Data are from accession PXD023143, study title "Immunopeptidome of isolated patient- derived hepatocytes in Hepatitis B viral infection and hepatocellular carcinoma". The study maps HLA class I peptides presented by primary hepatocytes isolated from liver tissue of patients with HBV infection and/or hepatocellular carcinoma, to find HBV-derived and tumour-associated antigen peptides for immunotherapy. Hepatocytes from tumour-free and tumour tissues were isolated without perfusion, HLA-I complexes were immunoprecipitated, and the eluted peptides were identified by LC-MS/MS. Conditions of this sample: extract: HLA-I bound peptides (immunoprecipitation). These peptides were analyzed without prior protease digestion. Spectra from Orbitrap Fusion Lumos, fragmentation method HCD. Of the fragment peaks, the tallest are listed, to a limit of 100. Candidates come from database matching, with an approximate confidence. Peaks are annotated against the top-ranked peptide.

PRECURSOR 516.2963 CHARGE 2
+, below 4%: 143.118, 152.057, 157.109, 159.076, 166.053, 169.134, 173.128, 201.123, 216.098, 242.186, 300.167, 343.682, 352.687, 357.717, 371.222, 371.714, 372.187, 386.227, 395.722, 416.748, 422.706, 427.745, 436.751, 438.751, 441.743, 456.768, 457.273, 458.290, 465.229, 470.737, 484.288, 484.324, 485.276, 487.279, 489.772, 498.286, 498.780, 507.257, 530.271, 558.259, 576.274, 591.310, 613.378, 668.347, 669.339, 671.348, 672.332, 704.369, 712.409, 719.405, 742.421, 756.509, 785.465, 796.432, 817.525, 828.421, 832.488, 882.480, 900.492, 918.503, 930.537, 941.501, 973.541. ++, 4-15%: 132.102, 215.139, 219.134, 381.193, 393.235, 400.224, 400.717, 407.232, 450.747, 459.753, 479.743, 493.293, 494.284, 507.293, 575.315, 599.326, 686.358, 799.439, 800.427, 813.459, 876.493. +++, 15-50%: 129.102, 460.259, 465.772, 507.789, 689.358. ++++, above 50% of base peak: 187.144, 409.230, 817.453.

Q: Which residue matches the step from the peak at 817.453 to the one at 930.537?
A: The observed gap, 113.084, agrees with the residue mass of leucine or isoleucine (L/I), 113.084.

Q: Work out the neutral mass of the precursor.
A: 1030.578 Da [(m/z − 1.00728) × 2].

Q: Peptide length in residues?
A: The peptide has 9 residues.

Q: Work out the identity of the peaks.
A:
m/z 132.102: y1
m/z 219.134: y2
m/z 575.315: y5
m/z 689.358: y6
m/z 817.453: y7
m/z 409.230: y7 2+
m/z 930.537: y8
m/z 465.772: y8 2+
m/z 215.139: b2
m/z 457.273: b4
m/z 613.378: b5
m/z 742.421: b6
m/z 371.714: b6 2+
m/z 813.459: b7
m/z 407.232: b7 2+
m/z 900.492: b8
m/z 450.747: b8 2+
m/z 201.123: y2-H2O
m/z 671.348: y6-H2O
m/z 672.332: y6-NH3
m/z 799.439: y7-H2O
m/z 800.427: y7-NH3
m/z 400.224: y7-H2O 2+
m/z 400.717: y7-NH3 2+
m/z 456.768: y8-H2O 2+
m/z 796.432: b7-NH3
m/z 882.480: b8-H2O
m/z 441.743: b8-H2O 2+
m/z 187.144: a2
m/z 785.465: a7
m/z 507.293: p-H2O 2+
m/z 159.076: int AS
m/z 242.186: int LK

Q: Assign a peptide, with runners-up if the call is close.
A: TLKNREASL (99%)

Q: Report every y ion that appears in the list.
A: y1, y2, y5, y6, y7 and y8.

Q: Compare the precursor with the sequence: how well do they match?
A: Computed m/z 516.2958, giving +0.9 ppm error.